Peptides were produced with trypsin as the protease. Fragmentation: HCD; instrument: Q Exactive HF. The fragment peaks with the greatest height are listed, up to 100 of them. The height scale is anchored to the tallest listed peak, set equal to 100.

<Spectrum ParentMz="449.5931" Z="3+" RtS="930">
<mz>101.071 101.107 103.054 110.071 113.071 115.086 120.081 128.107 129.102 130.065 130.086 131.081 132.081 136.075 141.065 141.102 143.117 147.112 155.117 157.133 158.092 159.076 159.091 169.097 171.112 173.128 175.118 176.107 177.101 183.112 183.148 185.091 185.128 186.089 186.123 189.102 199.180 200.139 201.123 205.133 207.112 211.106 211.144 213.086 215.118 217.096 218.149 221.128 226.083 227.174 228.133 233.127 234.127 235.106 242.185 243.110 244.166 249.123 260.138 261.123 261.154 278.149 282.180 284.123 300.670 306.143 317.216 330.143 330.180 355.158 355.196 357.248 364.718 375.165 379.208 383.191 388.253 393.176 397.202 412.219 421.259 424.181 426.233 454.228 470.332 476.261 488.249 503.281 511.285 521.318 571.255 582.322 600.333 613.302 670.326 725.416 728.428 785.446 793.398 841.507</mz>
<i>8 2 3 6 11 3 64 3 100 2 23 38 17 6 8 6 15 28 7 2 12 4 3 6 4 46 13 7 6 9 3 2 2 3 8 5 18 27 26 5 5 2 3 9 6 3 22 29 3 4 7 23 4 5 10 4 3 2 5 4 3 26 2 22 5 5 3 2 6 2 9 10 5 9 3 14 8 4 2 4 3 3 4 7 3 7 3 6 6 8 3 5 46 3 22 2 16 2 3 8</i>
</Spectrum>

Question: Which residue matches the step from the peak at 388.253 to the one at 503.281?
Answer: The residue matching the gap of 115.028 is aspartate (D), residue mass 115.027.

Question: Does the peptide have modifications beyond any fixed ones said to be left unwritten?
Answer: Yes, this peptide has carbamidomethylation on the N-terminus.

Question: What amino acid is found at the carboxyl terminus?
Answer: K, that is, lysine.

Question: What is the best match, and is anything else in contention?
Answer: (cam)-TFSIIKPDAVAK (very likely, 85%)

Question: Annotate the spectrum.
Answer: Imm-K 101.11; Imm-F 120.08; y(1)-H2O 129.10; y(1)-NH3 130.09; a(1) 131.08; y(1) 147.11; b(1) 159.08; y(2)-H2O 200.14; y(2)-NH3 201.12; y(2) 218.15; a(2) 278.15; int(PDA) 284.12; y(6) 2+ 300.67; b(2) 306.14; y(3) 317.22; y(7) 2+ 364.72; b(3)-H2O 375.17; int(PDAV) 383.19; y(4) 388.25; b(3) 393.18; int(KPDA) 412.22; y(8) 2+ 421.26; int(PDAVA) 454.23; b(4)-H2O 488.25; y(5) 503.28; y(10) 2+ 521.32; y(6)-H2O 582.32; y(6) 600.33; y(7) 728.43; y(8) 841.51

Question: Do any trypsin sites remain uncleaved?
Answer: None present.

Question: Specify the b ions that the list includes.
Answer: b1, b2 and b3.